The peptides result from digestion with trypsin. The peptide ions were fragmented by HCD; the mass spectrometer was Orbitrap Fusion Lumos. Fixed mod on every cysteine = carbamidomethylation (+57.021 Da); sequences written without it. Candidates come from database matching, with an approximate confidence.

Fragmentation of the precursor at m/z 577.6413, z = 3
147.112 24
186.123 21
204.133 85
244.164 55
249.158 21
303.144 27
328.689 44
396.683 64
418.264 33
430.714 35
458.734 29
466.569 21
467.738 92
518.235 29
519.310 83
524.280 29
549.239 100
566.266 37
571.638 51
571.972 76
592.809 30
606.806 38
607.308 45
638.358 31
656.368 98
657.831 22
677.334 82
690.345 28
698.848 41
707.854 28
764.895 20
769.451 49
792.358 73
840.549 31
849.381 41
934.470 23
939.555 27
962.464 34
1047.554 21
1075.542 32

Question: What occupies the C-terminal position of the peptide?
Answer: Lysine, written K.

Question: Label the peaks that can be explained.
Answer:
147.11,y1 +K
204.13,y2 +G
418.26,y4 +TI
519.31,y5 +T
656.37,y6 +H
328.69,y6^2
769.45,y7 +I
939.56,y9 +GI
549.24,b4
677.33,b5 +K
792.36,b6 +N(deam)
396.68,b6^2
849.38,b7 +G
962.46,b8 +I
1075.54,b9 +I
606.81,b10^2 +H
707.85,b12^2 +TT
186.12,y2-H2O
638.36,y6-H2O
303.14,b2-NH3
698.85,b12-H2O^2
934.47,a8
1047.55,a9
571.64,precursor-H2O^3
571.97,precursor-H2O^3 isotope
607.31,b10^2 isotope

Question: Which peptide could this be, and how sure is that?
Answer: YRNDKN(deam)GIIHTTIGK, probability 98%

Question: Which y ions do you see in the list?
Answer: y1, y2, y4, y5, y6, y7 and y9.

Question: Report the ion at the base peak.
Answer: The ion b4 accounts for m/z 549.239: the first 4 residues (YRND), charge 1+.